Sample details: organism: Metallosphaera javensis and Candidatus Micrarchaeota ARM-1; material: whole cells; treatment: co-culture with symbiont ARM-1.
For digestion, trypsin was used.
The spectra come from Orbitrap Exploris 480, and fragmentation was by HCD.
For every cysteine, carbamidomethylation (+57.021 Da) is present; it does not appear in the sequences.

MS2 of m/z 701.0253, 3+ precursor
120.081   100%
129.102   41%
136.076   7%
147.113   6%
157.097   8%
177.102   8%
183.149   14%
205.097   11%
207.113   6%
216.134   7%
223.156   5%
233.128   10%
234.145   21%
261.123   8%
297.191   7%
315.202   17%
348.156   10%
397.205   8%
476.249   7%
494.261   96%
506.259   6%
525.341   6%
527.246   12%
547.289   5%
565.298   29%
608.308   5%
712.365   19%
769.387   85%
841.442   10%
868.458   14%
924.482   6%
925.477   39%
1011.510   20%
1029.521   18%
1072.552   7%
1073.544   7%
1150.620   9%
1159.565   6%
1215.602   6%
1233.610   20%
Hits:
#1 KSVPLSNDTSFGVGFAPYSK, probability 0.99
Elemental formula: C96H145N23O30
Calculated mass: 2100.0528 Da
Mass error: +0.6 ppm
Intensity explained: 94%
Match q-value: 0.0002
Order not shown by the fragments: K1-S2, P4-L5, S6-D8, T9-S10
Explained peaks: 120.081 Imm-F | 494.261 y(4) | 769.387 y(7) | 129.102 y(1)-H2O | 925.477 y(9) | 565.298 y(5) | 234.145 y(2) | 1233.610 b(12) | 1011.510 b(10)-H2O | 712.365 y(6) | 1029.521 b(10) | 315.202 b(3) | 868.458 y(8) | 527.246 int(PLSND) | 205.097 int(FG) | 233.128 int(PY-CO) | 348.156 int(PYS) | 841.442 b(8) | 177.102 int(FG-CO) | 261.123 int(PY) | 397.205 y(3) | 157.097 int(GV) | 216.134 b(2) | 136.076 Imm-Y | 476.249 y(4)-H2O | 1072.552 y(10) | 297.191 b(3)-H2O | 924.482 b(9)-H2O | 1215.602 b(12)-H2O | 525.341 b(5) | 506.259 b(10)-H2O++ | 147.113 y(1) | 608.308 b(12)-H2O++ | 547.289 y(5)-H2O